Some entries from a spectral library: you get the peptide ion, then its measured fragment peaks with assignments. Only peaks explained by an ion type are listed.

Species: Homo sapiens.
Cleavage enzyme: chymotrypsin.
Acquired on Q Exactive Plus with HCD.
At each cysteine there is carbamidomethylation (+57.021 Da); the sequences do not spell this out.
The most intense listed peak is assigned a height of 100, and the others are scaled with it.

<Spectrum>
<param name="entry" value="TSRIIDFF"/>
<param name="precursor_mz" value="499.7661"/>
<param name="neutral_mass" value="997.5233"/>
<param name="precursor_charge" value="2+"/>
<mz>120.081 161.092 166.086 189.085 235.107 263.101 313.154 328.161 343.695 345.187 430.273 441.244 458.270 543.362 571.355 668.373 686.381 805.450 833.449</mz>
<intensity>100 2 46 1 11 3 8 1 2 7 2 1 5 5 9 2 77 4 22</intensity>
<assignment>"immonium F" "a2" "y1" "b2" "DF-CO internal" "DF internal" "y2" "b3-NH3" "b6^2+" "b3" "a4" "b4-NH3" "b4" "a5" "b5" "b6-H2O" "b6" "a7" "b7"</assignment>
</Spectrum>
Estimated confidence: confident

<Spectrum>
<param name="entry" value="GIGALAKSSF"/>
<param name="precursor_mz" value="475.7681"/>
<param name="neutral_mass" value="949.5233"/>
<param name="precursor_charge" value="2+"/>
<mz>120.081 143.118 166.086 171.112 200.141 228.135 242.149 313.187 466.762 468.245 539.281 652.363 780.421</mz>
<intensity>30 100 15 28 14 16 24 14 9 20 18 18 15</intensity>
<assignment>"immonium F" "a2" "y1" "b2" "a3" "b3" "IGA internal" "GALA internal" "p-H2O^2+" "y4" "y5" "y6" "y8"</assignment>
</Spectrum>
Estimated confidence: confident

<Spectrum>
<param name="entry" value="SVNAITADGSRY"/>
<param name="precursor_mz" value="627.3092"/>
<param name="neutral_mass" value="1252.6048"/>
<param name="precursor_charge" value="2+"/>
<mz>136.075 145.097 158.092 159.093 159.113 173.092 182.080 186.087 187.107 214.117 215.139 285.156 299.171 301.151 344.192 354.177 355.159 372.187 457.275 467.262 468.245 482.234 485.272 597.263 668.298 751.330 769.345 864.418 882.429 953.466 1050.483 1067.509</mz>
<intensity>5 2 11 3 51 2 3 21 25 2 3 2 12 35 8 7 3 40 3 2 2 39 2 15 24 2 100 3 36 14 3 24</intensity>
<assignment>"immonium Y" "TA-CO internal" "NA-CO internal" "NA-CO internal iso1" "a2" "TA internal" "y1" "NA internal" "b2" "VN internal" "IT internal" "VNA internal" "NAI internal" "b3" "a4" "b4-H2O" "b4-NH3" "b4" "a5" "b5-H2O" "b5-NH3" "y4" "b5" "y5" "y6" "y7-H2O" "y7" "y8-H2O" "y8" "y9" "y10-NH3" "y10"</assignment>
</Spectrum>
Estimated confidence: confident

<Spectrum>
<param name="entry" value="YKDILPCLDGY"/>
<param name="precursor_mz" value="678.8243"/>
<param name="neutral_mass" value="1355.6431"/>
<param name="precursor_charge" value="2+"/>
<mz>136.075 182.081 239.102 292.165 371.173 407.192 470.299 486.201 520.276 605.368 633.363 706.282 724.295 890.436</mz>
<intensity>100 41 26 11 33 16 13 41 26 18 30 12 60 11</intensity>
<assignment>"immonium Y" "y1" "y2" "b2" "LPC internal" "b3" "KDIL internal" "PCLD internal" "b4" "a5" "b5" "y6-H2O" "y6" "b7"</assignment>
</Spectrum>
Estimated confidence: probable

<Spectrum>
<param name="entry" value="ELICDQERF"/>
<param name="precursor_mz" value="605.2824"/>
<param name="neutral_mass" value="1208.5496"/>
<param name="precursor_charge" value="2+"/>
<mz>102.055 120.081 133.043 166.086 215.139 225.124 243.134 274.122 322.187 427.675 451.227 561.271 562.269 579.287 694.313 836.338 837.320 854.343 967.430</mz>
<intensity>21 25 14 20 62 11 42 4 12 13 9 4 4 23 31 5 4 100 40</intensity>
<assignment>"a1" "immonium F" "immonium C(cam)" "y1" "a2" "b2-H2O" "b2" "IC internal" "y2" "y6^2+" "y3" "y4-H2O" "y4-NH3" "y4" "y5" "y6-H2O" "y6-NH3" "y6" "y7"</assignment>
</Spectrum>
Estimated confidence: confident